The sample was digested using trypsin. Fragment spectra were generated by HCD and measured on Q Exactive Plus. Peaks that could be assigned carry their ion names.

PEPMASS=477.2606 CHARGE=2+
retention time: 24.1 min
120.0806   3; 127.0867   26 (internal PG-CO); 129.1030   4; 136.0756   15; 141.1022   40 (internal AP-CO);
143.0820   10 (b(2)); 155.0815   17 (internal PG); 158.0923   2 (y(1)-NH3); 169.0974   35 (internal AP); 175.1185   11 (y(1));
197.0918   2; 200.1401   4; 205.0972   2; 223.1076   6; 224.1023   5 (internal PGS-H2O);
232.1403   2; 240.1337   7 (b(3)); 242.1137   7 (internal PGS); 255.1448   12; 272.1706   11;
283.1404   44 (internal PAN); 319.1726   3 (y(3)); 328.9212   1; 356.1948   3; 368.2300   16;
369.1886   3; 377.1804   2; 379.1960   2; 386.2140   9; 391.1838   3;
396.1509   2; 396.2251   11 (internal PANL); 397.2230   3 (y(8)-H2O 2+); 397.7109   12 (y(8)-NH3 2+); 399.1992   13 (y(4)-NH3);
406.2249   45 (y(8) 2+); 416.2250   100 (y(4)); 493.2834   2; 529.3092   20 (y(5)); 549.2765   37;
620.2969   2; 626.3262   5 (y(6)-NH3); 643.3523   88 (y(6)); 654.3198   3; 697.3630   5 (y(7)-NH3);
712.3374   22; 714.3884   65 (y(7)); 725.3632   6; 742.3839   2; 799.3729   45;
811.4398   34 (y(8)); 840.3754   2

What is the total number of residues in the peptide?
10 amino acid residues.

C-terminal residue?
The residue is arginine (R).

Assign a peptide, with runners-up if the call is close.
- AAPANLPGSR (prob. 99%)